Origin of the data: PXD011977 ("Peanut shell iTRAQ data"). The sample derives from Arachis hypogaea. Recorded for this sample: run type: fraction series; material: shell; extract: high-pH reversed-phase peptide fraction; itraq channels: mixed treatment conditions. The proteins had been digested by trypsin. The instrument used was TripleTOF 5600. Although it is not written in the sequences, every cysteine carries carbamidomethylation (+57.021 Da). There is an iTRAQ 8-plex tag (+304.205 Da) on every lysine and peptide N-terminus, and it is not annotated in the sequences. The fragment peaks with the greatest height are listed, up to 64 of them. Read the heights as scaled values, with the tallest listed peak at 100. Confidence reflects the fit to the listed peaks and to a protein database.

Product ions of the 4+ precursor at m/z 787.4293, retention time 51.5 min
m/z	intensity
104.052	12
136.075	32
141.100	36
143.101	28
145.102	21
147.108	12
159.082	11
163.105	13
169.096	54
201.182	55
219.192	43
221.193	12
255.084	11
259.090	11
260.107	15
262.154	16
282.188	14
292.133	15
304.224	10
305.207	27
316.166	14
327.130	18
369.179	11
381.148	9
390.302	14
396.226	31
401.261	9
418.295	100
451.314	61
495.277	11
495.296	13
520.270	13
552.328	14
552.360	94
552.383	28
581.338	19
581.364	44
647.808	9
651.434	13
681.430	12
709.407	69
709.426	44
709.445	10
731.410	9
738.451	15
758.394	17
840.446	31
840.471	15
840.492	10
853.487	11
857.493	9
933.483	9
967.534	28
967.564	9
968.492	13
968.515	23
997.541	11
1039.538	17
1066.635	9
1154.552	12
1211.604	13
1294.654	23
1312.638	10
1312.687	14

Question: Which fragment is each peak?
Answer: 418.295 = b1+, 552.360 = y2+, 451.314 = y1+, 169.096 = internal PA, 709.426 = b3+, 581.364 = b2+, 141.100 = internal PA-CO, 136.075 = Y immonium, 967.534 = y6+, 968.515 = b5+, 1294.654 = b9-H2O+, 1039.538 = b6+, 260.107 = internal QM, 840.471 = b4+, 390.302 = a1+, 316.166 = internal FPA, 651.434 = y3+, 1211.604 = b8+, 104.052 = M immonium, 681.430 = a3+, 853.487 = y5+, 1312.638 = b9+, 731.410 = y11++

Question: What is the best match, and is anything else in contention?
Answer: LYQMQAN(+0.98)GTLLFPAINVNDSVTK
Probability correct: 0.95
Lower-ranked matches: none

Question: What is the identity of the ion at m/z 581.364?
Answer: mz=581.364; ion=b2+; description=the first 2 residues (LY), charge 1+

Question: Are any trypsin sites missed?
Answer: There are none.